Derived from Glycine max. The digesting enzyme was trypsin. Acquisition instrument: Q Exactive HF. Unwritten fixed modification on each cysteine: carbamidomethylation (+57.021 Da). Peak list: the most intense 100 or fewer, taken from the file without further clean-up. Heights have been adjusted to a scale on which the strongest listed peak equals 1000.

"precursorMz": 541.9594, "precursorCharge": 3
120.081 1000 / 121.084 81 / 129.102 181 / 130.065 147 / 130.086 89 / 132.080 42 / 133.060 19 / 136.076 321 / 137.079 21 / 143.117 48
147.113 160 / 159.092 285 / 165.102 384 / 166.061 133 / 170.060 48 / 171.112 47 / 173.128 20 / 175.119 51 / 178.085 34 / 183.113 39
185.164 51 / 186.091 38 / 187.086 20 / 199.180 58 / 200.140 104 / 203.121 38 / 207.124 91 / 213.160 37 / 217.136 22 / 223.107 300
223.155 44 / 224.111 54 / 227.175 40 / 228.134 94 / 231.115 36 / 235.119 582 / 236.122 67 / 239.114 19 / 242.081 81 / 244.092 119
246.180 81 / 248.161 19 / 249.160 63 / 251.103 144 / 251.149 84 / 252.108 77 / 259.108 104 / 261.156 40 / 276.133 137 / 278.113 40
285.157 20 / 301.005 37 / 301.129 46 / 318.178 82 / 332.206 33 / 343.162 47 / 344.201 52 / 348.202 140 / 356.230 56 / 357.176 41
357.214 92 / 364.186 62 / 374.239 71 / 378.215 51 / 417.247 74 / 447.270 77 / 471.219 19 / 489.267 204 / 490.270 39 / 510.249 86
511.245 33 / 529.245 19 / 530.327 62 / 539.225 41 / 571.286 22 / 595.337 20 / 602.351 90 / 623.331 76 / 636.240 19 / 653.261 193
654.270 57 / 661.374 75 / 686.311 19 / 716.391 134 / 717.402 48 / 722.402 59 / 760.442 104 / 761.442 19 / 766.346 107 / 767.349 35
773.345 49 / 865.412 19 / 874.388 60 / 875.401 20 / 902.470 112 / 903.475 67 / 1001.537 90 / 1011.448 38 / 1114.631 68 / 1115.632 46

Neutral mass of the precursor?
First m/z − 1.00728, then × 3: 1622.856 Da.

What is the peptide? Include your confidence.
FQPHLVWNIDQVK (prob. 0.99)

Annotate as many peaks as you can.
imm. F = 120.08, imm. F isotope = 121.08, y(1)-H2O = 129.10, y(1)-NH3 = 130.09, y(1) = 147.11, imm. W = 159.09, y(2) = 246.18, b(2)-NH3 = 259.11, b(2) = 276.13, internal-NID = 343.16, internal-PHL = 348.20, y(3)-H2O = 356.23, internal-IDQ = 357.18, y(3)-NH3 = 357.21, y(3) = 374.24, internal-PHLV = 447.27, internal-NIDQ = 471.22, y(4) = 489.27, y(4) isotope = 490.27, b(4) = 510.25, a(5) = 595.34, y(5) = 602.35, b(5) = 623.33, y(6) = 716.39, b(6) = 722.40, y(7) = 902.47, y(7) isotope = 903.48, y(8) = 1001.54, y(9) = 1114.63, y(9) isotope = 1115.63

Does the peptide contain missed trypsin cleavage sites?
There are none.

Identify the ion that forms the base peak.
m/z 120.081 is labelled imm. F, which refers to the immonium ion of phenylalanine.